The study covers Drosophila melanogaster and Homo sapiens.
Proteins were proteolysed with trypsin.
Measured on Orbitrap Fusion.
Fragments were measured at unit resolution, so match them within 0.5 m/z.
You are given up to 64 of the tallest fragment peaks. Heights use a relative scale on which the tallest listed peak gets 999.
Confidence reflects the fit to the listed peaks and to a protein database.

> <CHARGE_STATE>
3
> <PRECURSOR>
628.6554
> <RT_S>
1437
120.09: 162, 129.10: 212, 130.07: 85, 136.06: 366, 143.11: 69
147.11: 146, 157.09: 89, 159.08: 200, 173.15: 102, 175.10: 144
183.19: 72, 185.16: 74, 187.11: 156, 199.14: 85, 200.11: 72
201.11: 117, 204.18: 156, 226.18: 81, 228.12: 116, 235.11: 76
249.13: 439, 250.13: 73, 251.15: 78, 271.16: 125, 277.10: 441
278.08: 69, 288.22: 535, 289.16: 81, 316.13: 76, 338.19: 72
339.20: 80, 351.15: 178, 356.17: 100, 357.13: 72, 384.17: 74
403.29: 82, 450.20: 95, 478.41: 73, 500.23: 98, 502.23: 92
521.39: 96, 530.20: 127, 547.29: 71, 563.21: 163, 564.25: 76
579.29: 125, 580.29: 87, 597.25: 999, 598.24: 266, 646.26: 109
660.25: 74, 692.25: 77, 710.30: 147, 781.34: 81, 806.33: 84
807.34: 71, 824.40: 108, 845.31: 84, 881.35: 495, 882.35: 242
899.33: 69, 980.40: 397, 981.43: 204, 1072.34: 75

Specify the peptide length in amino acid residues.
17 residues in total.

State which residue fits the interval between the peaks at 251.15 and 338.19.
Gap 87.04: serine (S), residue mass 87.03.

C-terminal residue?
K = lysine.

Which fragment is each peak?
120.09 (imm. F), 129.10 (y1-H2O), 147.11 (y1), 187.11 (y2-NH3), 204.18 (y2), 251.15 (b2), 338.19 (b3), 351.15 (y3), 450.20 (y4), 563.21 (b5), 564.25 (b5 M+1), 579.29 (y5), 597.25 (b11(2+)), 692.25 (y6), 806.33 (y7)

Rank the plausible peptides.
LHSPQLSDAENLEVFGK
Certainty: 0.99

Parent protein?
6-pyruvoyl tetrahydrobiopterin synthase (pr, P48611, Drosophila melanogaster), residues 21 to 37.